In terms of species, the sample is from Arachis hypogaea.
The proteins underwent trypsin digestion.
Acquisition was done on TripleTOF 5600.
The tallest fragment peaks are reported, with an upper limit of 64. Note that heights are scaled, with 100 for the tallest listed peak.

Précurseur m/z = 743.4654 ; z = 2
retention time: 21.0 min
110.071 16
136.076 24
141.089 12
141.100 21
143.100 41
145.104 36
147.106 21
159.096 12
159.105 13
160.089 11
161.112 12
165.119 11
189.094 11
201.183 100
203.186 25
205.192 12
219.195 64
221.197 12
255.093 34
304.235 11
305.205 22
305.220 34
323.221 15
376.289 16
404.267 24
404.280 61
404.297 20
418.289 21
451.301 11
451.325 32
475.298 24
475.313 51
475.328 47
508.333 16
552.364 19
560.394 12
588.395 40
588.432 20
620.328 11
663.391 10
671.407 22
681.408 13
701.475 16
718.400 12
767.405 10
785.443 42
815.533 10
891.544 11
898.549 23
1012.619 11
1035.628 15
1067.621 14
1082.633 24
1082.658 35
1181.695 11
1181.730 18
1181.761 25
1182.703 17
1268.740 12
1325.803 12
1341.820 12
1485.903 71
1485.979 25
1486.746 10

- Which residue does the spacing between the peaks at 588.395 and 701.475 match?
  For a gap of 113.080, the match is leucine or isoleucine (L/I), with residue mass 113.084.

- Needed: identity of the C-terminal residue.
  Lysine (K).

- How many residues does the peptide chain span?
  Number of residues: 8.

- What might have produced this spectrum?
  (itraq8)-VALINYGK(itraq8)
Confidence: confident, 99%

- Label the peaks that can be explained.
  136.076 (imm. Y); 376.289 (a1); 404.280 (b1); 451.325 (y1); 475.313 (b2); 508.333 (y2); 588.395 (b3); 671.407 (y3); 701.475 (b4); 785.443 (y4); 815.533 (b5); 1035.628 (b7); 1082.658 (y7)

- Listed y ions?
  y1, y2, y3, y4 and y7.